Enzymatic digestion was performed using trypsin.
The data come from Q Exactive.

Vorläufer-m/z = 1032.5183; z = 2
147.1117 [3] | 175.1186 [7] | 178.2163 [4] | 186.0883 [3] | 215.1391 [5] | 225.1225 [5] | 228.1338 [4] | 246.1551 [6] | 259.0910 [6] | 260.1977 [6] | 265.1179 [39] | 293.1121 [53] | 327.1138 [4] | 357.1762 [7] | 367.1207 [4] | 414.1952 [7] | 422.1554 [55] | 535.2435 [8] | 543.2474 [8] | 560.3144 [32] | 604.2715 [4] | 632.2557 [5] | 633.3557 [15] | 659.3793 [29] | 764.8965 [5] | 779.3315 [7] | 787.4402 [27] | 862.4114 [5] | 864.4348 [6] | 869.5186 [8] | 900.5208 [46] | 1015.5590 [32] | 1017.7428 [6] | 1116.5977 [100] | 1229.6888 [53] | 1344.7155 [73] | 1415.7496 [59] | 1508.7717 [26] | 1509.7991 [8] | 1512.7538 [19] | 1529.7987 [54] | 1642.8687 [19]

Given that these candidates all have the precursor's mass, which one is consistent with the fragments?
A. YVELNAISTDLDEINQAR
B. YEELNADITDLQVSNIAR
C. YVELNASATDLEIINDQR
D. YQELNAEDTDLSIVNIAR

Option B: YEELNADITDLQVSNIAR. How many b and y ions does each candidate match? 2 for A, 16 for B, 1 for C and 2 for D.

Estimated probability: 99%
Peak assignments: {"175.1186": "y1", "186.0883": "int NA", "215.1391": "int IT", "228.1338": "int LN", "246.1551": "y2", "259.0910": "int EE", "265.1179": "a2", "293.1121": "b2", "357.1762": "int ELN", "414.1952": "int LNAD", "422.1554": "b3", "535.2435": "b4", "560.3144": "y5", "632.2557": "b5-NH3", "659.3793": "y6", "787.4402": "y7", "900.5208": "y8", "1015.5590": "y9", "1116.5977": "y10", "1229.6888": "y11", "1344.7155": "y12", "1415.7496": "y13", "1512.7538": "y14-NH3", "1529.7987": "y14", "1642.8687": "y15"}